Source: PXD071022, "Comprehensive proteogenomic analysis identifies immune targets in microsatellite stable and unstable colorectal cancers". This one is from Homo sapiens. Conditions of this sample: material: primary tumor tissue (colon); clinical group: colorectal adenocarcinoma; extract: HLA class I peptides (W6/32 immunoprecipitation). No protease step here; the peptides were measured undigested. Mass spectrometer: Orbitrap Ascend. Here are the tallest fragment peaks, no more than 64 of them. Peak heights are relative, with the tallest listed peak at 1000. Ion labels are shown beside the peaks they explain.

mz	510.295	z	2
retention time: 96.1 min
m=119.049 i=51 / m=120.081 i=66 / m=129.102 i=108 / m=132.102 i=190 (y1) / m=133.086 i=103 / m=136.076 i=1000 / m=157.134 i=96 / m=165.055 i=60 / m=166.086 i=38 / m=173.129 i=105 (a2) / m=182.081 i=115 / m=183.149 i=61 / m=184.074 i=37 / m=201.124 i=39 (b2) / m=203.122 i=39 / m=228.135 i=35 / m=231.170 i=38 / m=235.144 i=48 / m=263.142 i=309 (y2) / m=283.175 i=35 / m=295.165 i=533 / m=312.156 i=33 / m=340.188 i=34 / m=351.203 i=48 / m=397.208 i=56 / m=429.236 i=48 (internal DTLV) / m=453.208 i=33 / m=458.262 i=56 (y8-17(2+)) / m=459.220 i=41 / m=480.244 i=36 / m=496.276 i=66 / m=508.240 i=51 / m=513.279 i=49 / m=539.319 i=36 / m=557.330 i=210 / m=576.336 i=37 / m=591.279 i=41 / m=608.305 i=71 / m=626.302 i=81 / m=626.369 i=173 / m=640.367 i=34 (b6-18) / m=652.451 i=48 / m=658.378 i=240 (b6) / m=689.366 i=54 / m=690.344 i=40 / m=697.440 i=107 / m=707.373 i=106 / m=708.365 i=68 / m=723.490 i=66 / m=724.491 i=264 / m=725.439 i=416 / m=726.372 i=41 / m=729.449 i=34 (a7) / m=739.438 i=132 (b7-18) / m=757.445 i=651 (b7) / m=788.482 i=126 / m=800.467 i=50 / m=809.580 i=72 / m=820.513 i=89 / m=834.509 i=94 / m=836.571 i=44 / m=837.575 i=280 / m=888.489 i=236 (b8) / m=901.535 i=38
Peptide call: SLKDTLVML
Est. probability: 0.80
Next best: SLKDLTVML (0.20)